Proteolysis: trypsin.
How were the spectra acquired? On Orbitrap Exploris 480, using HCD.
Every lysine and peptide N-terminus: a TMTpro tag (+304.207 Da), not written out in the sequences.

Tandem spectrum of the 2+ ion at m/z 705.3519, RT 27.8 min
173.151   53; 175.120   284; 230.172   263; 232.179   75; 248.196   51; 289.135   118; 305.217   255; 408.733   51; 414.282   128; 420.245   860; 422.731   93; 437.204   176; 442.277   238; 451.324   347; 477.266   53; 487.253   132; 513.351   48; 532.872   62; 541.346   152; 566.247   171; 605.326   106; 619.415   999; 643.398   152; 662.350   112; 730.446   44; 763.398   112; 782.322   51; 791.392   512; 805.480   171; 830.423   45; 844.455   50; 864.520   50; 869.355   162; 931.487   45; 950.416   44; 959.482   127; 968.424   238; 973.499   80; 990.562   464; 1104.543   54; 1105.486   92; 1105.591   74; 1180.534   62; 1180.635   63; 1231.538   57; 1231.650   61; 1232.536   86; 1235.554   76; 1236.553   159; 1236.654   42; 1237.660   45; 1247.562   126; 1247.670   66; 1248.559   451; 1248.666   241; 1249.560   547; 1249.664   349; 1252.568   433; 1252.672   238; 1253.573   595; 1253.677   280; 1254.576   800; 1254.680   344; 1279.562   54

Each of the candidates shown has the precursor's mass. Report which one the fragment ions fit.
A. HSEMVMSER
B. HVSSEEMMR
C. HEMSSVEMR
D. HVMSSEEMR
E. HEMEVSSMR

Answer: B

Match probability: 99%
Fragment assignments: 175.120 = y1 | 305.217 = whole tag | 968.424 = y8 | 442.277 = b1 | 437.204 = y3 | 566.247 = y4 | 869.355 = y7 | 541.346 = b2 | 487.253 = b6++ | 414.282 = a1 | 289.135 = y2-NH3 | 422.731 = b5++ | 973.499 = b6 | 1104.543 = b7 | 782.322 = y6 | 844.455 = b5 | 513.351 = a2 | 950.416 = y8-H2O